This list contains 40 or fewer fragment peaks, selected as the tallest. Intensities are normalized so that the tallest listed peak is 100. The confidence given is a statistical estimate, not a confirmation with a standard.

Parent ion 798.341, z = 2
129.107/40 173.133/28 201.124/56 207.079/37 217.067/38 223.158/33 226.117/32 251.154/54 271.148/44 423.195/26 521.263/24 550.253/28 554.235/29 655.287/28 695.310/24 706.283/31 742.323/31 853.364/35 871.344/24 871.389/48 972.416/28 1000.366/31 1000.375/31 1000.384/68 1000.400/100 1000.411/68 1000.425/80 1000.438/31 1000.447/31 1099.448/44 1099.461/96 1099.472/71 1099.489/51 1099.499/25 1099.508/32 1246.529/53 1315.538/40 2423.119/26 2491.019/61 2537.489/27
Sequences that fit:
1) HLGDMTSEEVM[Oxidation]SLM, probability 0.98
PTMs: oxidation on M11
Formula: C64H106N16O25S3
Intensity explained: 30%
Bond coverage: 8 of 13
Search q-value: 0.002
Taxon: Homo sapiens
Peak identities: b9 1000.400, b10 1099.472, b2 251.154, b11 1246.529, b12-H2O 1315.538, b8-H2O 853.364, a2 223.158, b7 742.323, b5 554.235, b6 655.287, b4 423.195

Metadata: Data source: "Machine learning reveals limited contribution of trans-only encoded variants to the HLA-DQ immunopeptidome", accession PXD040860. Derived from Homo sapiens. Recorded for this sample: run type: fraction series; strain: IHW09093; material: HLA-homozygous B lymphoblastoid cells; medium: RPMI with 15% fetal bovine serum and sodium pyruvate; extract: HLA-DQ-bound peptides (SPVL3 antibody affinity eluate); fraction: RP-HPLC fraction 25. Peptides analyzed as is, no protease digest. MS/MS acquired on TripleTOF 5600.